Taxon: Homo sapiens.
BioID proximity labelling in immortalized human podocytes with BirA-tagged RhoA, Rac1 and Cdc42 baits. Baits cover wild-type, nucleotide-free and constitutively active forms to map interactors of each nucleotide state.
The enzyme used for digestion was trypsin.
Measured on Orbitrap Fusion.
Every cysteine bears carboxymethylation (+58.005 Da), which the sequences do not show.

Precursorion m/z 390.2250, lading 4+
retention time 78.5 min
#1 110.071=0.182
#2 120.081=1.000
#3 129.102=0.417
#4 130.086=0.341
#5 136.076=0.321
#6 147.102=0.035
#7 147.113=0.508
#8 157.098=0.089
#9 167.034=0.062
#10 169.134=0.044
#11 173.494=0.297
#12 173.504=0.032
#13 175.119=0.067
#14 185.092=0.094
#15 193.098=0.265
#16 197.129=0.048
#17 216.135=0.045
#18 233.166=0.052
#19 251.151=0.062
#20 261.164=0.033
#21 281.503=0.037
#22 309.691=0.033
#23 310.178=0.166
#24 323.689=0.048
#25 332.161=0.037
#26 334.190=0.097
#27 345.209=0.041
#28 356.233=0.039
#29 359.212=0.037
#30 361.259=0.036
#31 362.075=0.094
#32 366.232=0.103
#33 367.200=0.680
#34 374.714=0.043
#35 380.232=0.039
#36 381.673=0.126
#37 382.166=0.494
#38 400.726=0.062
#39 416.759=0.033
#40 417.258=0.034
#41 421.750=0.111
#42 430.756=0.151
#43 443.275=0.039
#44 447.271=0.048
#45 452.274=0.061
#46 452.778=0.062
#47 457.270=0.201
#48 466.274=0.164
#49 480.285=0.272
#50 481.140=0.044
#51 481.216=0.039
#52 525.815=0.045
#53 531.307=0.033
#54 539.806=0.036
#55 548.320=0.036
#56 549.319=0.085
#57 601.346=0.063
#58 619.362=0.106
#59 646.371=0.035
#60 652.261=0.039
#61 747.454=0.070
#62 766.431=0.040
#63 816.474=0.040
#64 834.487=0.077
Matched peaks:
  147.113 y(1) +K
  310.178 y(2) +Y
  367.200 y(3) +G
  480.285 y(4) +L
  185.092 b(2) +PS
  157.098 b(3)++ +K
  646.371 b(6) +PVH
  323.689 b(6)++
  380.232 b(7)++ +L
  430.756 b(8)++ +T
  466.274 b(9)++ +A
  539.806 b(10)++ +F
  129.102 y(1)-H2O
  130.086 y(1)-NH3
  421.750 b(8)-H2O++
  457.270 b(9)-H2O++
  169.134 int. PV-CO
  197.129 int. PV
  216.135 int. SK
  251.151 int. HL
  334.190 int. PVH
  447.271 int. PVHL
  548.320 int. PVHLT
  619.362 int. PVHLTA
  110.071 H immonium
  120.081 F immonium
  136.076 Y immonium
Candidates, best first:
1. PSKPVHLTAFLGYK (confidence 99%)
Monoisotopic mass: 1556.8715 Da; Matched intensity: 65%; Bonds covered: 10 of 13; Species: Homo sapiens; Precursor neutral mass: 1556.871 Da; Cleavage: one end was not made by the enzyme; Residues the ladder does not order: P1-S2, P4-H6